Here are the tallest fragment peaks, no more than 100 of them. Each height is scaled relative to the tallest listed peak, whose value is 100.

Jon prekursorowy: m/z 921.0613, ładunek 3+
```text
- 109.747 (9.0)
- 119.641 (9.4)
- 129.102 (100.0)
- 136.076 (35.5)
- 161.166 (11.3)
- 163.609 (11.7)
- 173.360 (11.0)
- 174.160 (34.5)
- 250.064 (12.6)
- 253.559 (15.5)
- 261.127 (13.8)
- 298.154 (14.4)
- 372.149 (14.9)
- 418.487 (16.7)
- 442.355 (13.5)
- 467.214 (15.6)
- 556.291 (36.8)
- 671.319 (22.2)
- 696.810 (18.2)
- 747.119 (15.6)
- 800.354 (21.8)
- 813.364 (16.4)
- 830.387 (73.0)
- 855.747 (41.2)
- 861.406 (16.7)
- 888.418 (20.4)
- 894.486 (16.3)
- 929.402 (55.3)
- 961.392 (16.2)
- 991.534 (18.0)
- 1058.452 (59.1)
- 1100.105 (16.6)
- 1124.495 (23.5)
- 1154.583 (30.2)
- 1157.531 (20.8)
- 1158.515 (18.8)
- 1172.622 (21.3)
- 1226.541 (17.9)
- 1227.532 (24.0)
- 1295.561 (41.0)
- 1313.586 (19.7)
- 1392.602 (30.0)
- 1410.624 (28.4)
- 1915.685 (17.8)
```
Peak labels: 556.291 = y4, 671.319 = y5 +D, 800.354 = y6 +E, 929.402 = y7 +E, 1058.452 = y8 +E, 1157.531 = y9 +V, 261.127 = b2 +YP, 1124.495 = b9, 1226.541 = y10-98, 1313.586 = y11-98, 1410.624 = y12-98, 372.149 = b3-18, 830.387 = b7-98, 1154.583 = b10-98, 136.076 = Y immonium
Leading candidate: YPESNRT[+79.9663]PVKPSS[+79.9663]VEEEDSFFR at M+1
Assignment confidence: 60%
Not ruled out: YPES[+79.9663]NRTPVKPSS[+79.9663]VEEEDSFFR at M+1 (25%); YPESNRT[+79.9663]PVKPS[+79.9663]SVEEEDSFFR at M+1 (10%)
The doubt is over which residue is modified.
Protein match: AF4/FMR2 family member 4 (AFF4, Q9UHB7) | Protein positions: 668-689 | Species: Homo sapiens | Measured neutral mass: 2760.162 Da (M+1 peak)

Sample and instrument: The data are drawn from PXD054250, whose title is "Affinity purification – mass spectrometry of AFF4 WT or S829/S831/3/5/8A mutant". Derived from Homo sapiens. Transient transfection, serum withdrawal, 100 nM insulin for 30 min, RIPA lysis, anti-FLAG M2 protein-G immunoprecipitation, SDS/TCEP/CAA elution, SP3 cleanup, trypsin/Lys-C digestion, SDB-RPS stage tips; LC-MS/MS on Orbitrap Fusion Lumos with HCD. Conditions of this sample: strain: HEK293T; material: cells; treatment: insulin; dose: 100 nM; time: 30 min; extract: anti-FLAG immunoprecipitation. The digesting enzyme was trypsin. Instrument used: Orbitrap Fusion Lumos. The peak lists were processed by MaxQuant, which moves fragments of known charge to their 1+ m/z.